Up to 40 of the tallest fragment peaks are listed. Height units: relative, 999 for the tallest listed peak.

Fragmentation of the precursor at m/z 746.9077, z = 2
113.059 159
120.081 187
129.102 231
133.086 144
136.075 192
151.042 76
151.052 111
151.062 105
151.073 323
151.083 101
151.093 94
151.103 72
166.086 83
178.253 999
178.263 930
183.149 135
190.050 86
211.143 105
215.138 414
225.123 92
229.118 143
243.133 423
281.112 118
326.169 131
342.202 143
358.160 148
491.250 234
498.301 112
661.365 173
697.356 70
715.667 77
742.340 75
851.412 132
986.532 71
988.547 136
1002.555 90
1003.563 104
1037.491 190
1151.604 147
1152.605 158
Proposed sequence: ELVYGAKLQPLDF 0.99
Elemental formula: C71H109N15O20; Monoisotopic mass: 1491.7973 Da; Precursor mass error: +2.4 ppm; Intensity explained: 35%; Bonds covered: 6 of 12; From protein: Antithrombin-III (SERPINC1, P01008); Organism: Homo sapiens; Precursor neutral mass: 1491.801 Da; Order not shown by the fragments: E1-L2, G5-Q9, P10-L11
Fragment ions:
  120.081 immonium F
  136.075 immonium Y
  166.086 y1
  215.138 a2
  225.123 b2-H2O
  243.133 b2
  281.112 y2
  326.169 int. PLD
  342.202 b3
  491.250 y4
  988.547 y9
  1002.555 b9
  1003.563 b9 iso1
  1151.604 y10
  1152.605 y10 iso1

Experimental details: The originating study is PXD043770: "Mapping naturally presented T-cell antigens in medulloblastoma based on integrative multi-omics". Derived from Homo sapiens. Sample details: material: brain tumor tissue; clinical group: medulloblastoma; extract: HLA class II immunoprecipitation (Tü39 and L243). Sample preparation did not include digestion with a protease. For these measurements the instrument was Orbitrap Fusion Lumos and fragmentation was done by HCD.